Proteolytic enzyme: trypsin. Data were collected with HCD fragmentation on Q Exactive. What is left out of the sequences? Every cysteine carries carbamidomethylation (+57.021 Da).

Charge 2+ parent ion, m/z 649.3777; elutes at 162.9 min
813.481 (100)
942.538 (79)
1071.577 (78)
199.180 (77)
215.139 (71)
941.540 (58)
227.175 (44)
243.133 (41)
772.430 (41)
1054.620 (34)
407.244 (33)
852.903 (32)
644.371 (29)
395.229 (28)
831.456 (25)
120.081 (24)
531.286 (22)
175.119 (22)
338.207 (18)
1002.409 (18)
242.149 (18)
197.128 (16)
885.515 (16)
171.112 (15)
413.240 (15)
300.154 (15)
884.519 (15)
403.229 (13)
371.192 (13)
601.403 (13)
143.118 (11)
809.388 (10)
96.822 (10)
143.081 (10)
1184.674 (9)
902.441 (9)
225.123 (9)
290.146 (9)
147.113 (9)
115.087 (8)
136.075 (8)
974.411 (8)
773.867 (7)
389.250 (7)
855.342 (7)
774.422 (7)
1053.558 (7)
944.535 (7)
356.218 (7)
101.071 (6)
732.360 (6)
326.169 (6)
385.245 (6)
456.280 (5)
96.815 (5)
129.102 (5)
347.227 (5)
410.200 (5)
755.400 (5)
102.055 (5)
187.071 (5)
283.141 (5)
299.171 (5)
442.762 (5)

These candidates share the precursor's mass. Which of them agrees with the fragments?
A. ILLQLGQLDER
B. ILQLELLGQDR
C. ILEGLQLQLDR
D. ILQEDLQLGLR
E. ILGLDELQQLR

C = ILEGLQLQLDR. Matched b and y ions by option: 4 for A, 5 for B, 12 for C, 4 for D and 4 for E.

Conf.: almost certain
Interpreted peaks:
  175.119 y1
  290.146 y2
  403.229 y3
  531.286 y4
  644.371 y5
  772.430 y6
  885.515 y7
  942.538 y8
  1071.577 y9
  227.175 b2
  356.218 b3
  413.240 b4
  755.400 y6-NH3
  338.207 b3-H2O
  395.229 b4-H2O
  199.180 a2
  385.245 a4
  143.118 internal GL-CO
  171.112 internal GL
  187.071 internal EG
  215.139 internal LE-CO
  225.123 internal LE-H2O
  242.149 internal LQ
  243.133 internal LE
  299.171 internal GLQ
  300.154 internal LEG
  101.071 immonium Q
  102.055 immonium E